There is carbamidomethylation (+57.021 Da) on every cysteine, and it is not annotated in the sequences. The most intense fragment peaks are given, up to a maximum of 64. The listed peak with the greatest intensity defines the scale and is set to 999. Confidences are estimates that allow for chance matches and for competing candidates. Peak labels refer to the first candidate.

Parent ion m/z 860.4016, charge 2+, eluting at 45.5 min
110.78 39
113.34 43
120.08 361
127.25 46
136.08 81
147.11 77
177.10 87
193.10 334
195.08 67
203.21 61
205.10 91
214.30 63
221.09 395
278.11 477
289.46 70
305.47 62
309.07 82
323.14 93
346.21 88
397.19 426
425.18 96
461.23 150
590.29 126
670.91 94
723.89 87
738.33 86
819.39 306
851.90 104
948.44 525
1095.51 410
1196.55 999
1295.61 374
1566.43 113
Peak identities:
* 120.08 = immonium F
* 136.08 = immonium Y
* 147.11 = y(1)
* 177.10 = internal GF-CO
* 193.10 = a(2)
* 205.10 = internal GF
* 221.09 = b(2)
* 278.11 = b(3)
* 346.21 = y(3)
* 397.19 = a(4)
* 425.18 = b(4)
* 461.23 = y(4)
* 590.29 = y(5)
* 819.39 = y(7)
* 948.44 = y(8)
* 1095.51 = y(9)
* 1196.55 = y(10)
* 1295.61 = y(11)
Rank 1: GYGFVTFETQEDAQK
Conf.: 99%
Mods: none; Elemental formula: C77H110N18O27; Monoisotopic mass: 1718.7788 Da; Error: +5.7 ppm; Explained intensity: 83%; Bonds covered: 11 of 14; Protein's organism: Homo sapiens; Observed mass: 1718.789 Da; Stretches of unproven order: G1-Y2, T9-Q10, A13-Q14

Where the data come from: This sample is of Homo sapiens origin. Digest: trypsin. Fragmentation mode: HCD.